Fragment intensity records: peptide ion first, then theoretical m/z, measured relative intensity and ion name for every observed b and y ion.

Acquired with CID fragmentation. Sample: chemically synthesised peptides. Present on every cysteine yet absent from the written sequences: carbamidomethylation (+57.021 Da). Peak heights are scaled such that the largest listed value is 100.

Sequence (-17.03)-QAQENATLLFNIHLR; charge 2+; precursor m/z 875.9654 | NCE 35
288.203 6 y2
311.135 13 b3
425.262 27 y3
440.178 9 b4
538.346 16 y4
554.221 10 b5
563.840 2 y9(2+)
599.359 2 y10(2+)
625.258 76 b6
652.389 52 y5
656.380 7 y11(2+)
720.902 5 y12(2+)
726.305 19 b7
784.931 2 y13(2+)
799.457 97 y6
820.449 2 y14(2+)
839.389 7 b8
912.541 100 y7
952.473 15 b9
1025.625 52 y8
1099.542 4 b10
1126.673 57 y9
1197.710 22 y10
1311.753 8 y11
1326.669 16 b12
1440.796 2 y12
1463.728 10 b13
1576.812 10 b14

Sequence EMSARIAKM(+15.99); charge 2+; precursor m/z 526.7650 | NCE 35
166.053 27 y1
288.134 3 b5(2+)
294.148 18 y2
344.676 1 b6(2+)
348.122 3 b3
365.185 7 y3
380.195 1 b7(2+)
396.723 4 y7(2+)
419.159 39 b4
444.242 9 b8(2+)
462.244 4 y8(2+)
478.269 6 y4
575.261 7 b5
634.370 5 y5
688.345 10 b6
705.408 11 y6
759.382 55 b7
887.477 100 b8

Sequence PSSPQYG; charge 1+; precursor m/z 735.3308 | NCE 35
272.124 1 b3
367.161 3 y3
464.214 100 y4
497.235 23 b5
551.246 42 y5
638.278 2 y6
660.299 60 b6